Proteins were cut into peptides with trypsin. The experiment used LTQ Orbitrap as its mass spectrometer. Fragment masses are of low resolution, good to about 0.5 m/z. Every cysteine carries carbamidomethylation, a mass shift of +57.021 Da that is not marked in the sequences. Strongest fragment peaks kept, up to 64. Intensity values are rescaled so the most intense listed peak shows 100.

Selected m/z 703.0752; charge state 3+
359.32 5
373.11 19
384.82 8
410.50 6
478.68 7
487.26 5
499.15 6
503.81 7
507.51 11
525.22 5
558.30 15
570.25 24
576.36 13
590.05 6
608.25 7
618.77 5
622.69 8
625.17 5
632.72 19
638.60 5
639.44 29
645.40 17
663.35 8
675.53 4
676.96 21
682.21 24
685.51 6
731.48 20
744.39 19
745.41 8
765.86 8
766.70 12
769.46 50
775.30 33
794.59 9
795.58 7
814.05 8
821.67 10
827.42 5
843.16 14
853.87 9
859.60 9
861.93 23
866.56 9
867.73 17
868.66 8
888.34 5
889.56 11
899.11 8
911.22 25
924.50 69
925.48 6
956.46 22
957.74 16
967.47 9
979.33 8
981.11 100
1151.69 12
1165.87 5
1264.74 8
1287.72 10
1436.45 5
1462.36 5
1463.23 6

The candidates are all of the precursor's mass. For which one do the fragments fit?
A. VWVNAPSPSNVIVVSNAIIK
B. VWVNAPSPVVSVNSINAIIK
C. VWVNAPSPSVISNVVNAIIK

A fits best. Matched b and y ion counts: 17 for A, 10 for B and 10 for C.

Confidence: near certain, 99%
Ion assignments:
m/z 981.11: b19^2
m/z 924.50: b18^2
m/z 769.46: y15^2
m/z 775.30: b15^2
m/z 682.21: b13^2
m/z 570.25: b5
m/z 861.93: y17^2
m/z 956.46: y9
m/z 744.39: y7
m/z 632.72: b12^2
m/z 373.11: y3
m/z 867.73: b17^2
m/z 645.40: y6
m/z 558.30: y5
m/z 576.36: b11^2 or y11-H2O^2
m/z 1151.69: b11 or y11-H2O
m/z 745.41: y7 M+1
m/z 1264.74: b12
m/z 478.68: y9^2
m/z 499.15: b4